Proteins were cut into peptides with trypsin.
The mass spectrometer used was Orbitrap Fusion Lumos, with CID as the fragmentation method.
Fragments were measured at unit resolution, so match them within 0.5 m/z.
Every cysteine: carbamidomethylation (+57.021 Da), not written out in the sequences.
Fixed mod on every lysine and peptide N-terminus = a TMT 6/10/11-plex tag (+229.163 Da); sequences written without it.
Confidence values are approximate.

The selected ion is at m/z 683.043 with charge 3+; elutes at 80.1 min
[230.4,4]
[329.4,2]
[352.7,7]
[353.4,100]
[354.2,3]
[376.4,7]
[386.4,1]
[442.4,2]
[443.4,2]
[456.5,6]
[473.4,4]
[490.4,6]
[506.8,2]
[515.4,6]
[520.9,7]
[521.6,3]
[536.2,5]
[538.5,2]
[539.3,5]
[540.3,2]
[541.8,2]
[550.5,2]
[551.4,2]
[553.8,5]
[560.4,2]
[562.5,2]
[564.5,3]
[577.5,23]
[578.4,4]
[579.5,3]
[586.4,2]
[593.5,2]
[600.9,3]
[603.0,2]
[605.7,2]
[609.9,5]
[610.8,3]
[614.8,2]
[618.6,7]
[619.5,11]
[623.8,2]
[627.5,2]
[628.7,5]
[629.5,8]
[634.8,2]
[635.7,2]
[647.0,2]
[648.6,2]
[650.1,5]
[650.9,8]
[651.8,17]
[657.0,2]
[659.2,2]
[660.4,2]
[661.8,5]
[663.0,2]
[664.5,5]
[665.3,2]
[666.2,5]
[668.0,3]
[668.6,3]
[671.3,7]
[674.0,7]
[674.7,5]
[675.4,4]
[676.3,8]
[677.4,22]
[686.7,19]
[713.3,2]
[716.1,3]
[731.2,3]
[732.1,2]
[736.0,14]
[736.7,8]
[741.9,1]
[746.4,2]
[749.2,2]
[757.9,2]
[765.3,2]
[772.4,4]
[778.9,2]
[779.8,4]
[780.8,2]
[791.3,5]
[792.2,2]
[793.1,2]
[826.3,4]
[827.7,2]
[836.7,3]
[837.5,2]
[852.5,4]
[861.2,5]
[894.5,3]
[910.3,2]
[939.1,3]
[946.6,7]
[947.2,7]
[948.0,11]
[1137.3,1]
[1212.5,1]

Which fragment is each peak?
y1	376.4
y2	490.4
y3	577.5
y4	676.3
b7++	520.9
b8++	564.5
b10++	686.7
b11++	736.0
b13++	836.7
y3 isotope	578.4

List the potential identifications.
RISPVEESEDVSNK [near certain]